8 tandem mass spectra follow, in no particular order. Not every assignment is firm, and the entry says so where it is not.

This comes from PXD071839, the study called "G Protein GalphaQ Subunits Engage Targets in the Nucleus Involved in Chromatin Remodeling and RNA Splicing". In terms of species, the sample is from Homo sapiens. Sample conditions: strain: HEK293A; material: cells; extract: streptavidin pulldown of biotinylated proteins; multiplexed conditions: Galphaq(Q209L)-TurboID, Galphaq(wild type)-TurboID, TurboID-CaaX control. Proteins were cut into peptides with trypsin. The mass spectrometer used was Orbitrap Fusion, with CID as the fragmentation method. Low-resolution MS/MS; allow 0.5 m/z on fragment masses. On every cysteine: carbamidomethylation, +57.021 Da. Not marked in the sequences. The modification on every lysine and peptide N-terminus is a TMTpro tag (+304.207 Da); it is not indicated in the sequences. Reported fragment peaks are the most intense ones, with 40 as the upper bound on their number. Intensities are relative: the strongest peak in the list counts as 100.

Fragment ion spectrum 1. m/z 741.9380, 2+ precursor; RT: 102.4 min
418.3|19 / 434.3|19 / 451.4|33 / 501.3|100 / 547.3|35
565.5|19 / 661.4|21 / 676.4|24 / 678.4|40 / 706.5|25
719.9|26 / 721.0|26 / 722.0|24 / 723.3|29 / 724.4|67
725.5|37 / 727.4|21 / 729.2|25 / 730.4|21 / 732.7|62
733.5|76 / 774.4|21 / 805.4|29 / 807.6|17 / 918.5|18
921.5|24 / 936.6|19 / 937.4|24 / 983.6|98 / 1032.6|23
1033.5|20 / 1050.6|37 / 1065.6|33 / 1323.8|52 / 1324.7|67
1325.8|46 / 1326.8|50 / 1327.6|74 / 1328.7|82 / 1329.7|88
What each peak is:
precursor-18^2	732.7
y3	678.4
b2	547.3
y1	451.4
y6	1065.6
b4	805.4
b3	676.4
b6	1032.6
y3-17	661.4
y1-17	434.3
y5	936.6
y2	565.5
b1	418.3
b5	918.5
y4	807.6
ID: IEEELNK (confidence 80%); else LEEEARK (confidence 15%)
More than one peptide fits the precursor and some of the fragments.

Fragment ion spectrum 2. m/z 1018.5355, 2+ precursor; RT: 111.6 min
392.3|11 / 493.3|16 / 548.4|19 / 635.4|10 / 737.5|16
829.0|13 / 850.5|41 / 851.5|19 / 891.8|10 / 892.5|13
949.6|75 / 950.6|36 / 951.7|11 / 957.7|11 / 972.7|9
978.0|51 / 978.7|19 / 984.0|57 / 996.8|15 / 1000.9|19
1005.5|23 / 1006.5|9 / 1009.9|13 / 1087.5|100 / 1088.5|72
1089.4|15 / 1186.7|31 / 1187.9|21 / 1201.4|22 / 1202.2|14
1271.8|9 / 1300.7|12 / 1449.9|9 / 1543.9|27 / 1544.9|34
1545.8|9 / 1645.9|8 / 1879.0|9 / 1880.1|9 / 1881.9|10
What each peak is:
y10	1087.5
b6	949.6
y10 iso1	1088.5
b5	850.5
b6 iso1	950.6
y11	1186.7
y14	1543.9
y11 iso1	1187.9
b5 iso1	851.5
b2	493.3
b4	737.5
b1	392.3
ID: STPFIVPSSPTEQEGR (confidence 90%)

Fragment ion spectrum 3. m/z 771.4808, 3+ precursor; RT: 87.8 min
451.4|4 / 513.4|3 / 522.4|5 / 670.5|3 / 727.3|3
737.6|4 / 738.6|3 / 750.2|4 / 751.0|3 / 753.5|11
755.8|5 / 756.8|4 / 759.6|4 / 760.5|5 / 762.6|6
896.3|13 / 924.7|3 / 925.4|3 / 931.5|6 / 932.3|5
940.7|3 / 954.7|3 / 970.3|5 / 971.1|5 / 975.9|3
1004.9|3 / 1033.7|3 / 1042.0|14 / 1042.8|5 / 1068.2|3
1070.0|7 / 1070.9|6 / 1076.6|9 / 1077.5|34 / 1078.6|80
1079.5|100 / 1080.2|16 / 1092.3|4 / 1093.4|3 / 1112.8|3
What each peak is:
b7^2	896.3
y2	522.4
b1	737.6
y1	451.4
y3	954.7
y4^2	513.4
y5	1112.8
ID: KYNWSAKAK (confidence 90%)

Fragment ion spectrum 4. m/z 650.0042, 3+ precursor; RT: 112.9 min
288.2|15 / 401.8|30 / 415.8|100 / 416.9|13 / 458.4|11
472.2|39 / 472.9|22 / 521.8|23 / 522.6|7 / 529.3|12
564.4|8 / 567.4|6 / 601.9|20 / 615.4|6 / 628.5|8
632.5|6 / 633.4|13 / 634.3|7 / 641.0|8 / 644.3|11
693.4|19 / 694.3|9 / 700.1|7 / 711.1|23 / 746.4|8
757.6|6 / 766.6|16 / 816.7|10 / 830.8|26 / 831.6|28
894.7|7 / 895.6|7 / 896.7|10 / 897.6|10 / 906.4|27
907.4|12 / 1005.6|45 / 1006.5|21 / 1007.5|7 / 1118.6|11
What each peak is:
b4^2	415.8
y8	1005.6
b5^2	472.2
y7	906.4
b11^2	830.8
b6^2	521.8
y8 iso1	1006.5
b7^2	601.9
b3	693.4
b10^2	766.6
y2	288.2
y5	633.4
y7 iso1	907.4
y9	1118.6
precursor-18^3	644.3
b3 iso1	694.3
y10^2	628.5
y6	746.4
b2	564.4
b9-18^2	700.1
y5-18	615.4
ID: MQEHIVCLTDEIR (confidence 99%)

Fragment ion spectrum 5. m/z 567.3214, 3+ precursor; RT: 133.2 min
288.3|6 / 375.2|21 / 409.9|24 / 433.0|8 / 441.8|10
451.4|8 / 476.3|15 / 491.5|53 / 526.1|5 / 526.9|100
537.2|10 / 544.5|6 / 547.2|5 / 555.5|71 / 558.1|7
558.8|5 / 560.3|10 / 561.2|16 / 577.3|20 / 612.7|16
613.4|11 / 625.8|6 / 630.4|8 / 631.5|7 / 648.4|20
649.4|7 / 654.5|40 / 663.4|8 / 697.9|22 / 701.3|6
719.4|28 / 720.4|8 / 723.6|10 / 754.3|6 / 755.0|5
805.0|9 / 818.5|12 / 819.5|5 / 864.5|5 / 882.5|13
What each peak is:
b7^2	526.9
y9^2 or b6^2	491.5
b10-18^2	654.5
y7 or b4	719.4
b5^2	409.9
b11-18^2	697.9
y3	375.2
y6	648.4
y5	577.3
b9^2 or y11^2	612.7
y4	476.3
y8	882.5
b5	818.5
y8^2	441.8
y5-17	560.3
b10^2	663.4
y6-18	630.4
y6 iso1	649.4
y2	288.3
y8-18	864.5
b5 iso1	819.5
ID: TAEIVYAATTSLR (confidence 99%)

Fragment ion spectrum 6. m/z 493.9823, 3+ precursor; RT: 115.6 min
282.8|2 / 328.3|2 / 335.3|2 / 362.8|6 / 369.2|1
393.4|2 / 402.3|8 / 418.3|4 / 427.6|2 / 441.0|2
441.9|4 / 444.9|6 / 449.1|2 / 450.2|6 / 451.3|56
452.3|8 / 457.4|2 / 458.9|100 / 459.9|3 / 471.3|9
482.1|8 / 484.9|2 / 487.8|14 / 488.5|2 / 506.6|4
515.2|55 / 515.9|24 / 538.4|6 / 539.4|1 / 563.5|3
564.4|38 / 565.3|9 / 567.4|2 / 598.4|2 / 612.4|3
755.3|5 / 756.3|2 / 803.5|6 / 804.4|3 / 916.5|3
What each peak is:
b6^2	458.9
y1	451.3
b7^2 or b2	515.2
y2	564.4
y2 iso1	565.3
b5^2	402.3
y1 iso1	452.3
b5	803.5
b1	418.3
b5 iso1	804.4
b6	916.5
b5-18^2	393.4
y2^2	282.8
ID: LPSSNLLK (confidence 90%); else PSINSILK (confidence 5%)
More than one peptide fits the precursor and some of the fragments.

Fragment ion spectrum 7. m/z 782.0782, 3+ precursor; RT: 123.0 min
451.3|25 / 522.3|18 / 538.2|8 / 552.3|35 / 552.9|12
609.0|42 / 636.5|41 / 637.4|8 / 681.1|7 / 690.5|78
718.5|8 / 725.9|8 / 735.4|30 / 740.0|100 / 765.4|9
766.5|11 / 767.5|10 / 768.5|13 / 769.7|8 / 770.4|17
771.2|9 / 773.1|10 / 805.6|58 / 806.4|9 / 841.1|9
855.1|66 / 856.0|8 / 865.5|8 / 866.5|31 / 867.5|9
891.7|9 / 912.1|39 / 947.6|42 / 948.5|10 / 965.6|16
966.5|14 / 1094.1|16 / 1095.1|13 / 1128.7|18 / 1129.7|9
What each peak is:
b10^2	740.0
b9^2	690.5
b12^2	855.1
b11^2	805.6
b14^2 or y6-18	947.6
b8^2	609.0
y3	636.5
b13^2	912.1
b7^2	552.3
y5	866.5
y4	735.4
y1	451.3
y7	1128.7
y2	522.3
y6	965.6
y5 iso1	867.5
y7 iso1	1129.7
y3 iso1	637.4
y4-17	718.5
ID: SDCLGEHLYVMVNAK (confidence 99%)

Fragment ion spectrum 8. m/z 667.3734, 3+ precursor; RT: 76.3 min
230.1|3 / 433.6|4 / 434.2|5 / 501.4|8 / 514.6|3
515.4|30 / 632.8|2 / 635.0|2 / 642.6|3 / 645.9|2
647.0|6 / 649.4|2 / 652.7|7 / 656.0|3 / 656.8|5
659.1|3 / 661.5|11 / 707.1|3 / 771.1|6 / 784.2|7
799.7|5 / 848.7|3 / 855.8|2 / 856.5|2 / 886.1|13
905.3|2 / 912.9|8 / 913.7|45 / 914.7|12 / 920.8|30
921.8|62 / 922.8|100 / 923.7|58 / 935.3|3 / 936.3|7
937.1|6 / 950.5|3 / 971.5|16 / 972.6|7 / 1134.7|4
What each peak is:
b11^2	913.7
b3^2	515.4
y9	971.5
precursor-18^3	661.5
y11^2	784.2
y9 iso1	972.6
b8^2	771.1
b9^2	799.7
b1	434.2
y10	1134.7
b2-18	848.7
b7^2	707.1
ID: EKYPGQTQGLDR (confidence 99%)